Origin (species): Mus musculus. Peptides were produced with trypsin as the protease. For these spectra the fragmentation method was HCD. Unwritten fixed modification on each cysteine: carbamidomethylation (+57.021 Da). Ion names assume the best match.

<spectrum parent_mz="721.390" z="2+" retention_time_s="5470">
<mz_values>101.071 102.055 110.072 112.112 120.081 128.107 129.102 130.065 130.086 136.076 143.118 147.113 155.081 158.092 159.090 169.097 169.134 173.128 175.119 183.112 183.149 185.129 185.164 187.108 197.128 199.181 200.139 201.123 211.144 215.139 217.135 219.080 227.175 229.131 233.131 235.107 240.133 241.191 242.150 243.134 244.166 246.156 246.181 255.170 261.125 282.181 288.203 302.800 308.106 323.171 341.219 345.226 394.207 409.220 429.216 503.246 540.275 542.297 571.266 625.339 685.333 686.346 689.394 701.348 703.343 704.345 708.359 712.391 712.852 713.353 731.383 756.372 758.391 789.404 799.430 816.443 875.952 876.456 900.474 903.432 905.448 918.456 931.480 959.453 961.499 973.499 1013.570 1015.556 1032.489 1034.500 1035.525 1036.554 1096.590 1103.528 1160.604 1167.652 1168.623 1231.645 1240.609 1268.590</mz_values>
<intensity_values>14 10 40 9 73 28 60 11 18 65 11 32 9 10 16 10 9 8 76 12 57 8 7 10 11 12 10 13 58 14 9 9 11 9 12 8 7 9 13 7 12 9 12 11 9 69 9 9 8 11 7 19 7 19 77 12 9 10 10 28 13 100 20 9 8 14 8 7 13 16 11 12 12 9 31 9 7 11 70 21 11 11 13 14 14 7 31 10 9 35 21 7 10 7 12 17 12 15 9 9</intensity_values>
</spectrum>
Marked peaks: 686.346 y6, 429.216 b4, 175.119 y1, 900.474 y8, 282.181 b3, 211.144 b2, 183.149 a2, 1013.570 y9, 799.430 y7, 625.339 b6-H2O, 689.394 p-CH4SO++, 345.226 y3, 1231.645 y11, 1160.604 y10, 158.092 y1-NH3, 102.055 imm E, 542.297 b5, 246.156 y2, 112.112 a1, 229.131 y2-NH3
Top candidate: (+26)-LAAM(ox)LTLPEDVAR
P(correct): 90%
Runners-up: -
Calculated monoisotopic mass: 1440.7647 Da; Bonds covered: 9 of 12; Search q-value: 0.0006; Protein match: [Pyruvate dehydrogenase [acetyl-transferring]]-phosphatase 2, mitochondrial (Pdp2, Q504M2); Observed mass: 1440.765 Da; Stretches of unproven order: L1-A2, P8-D10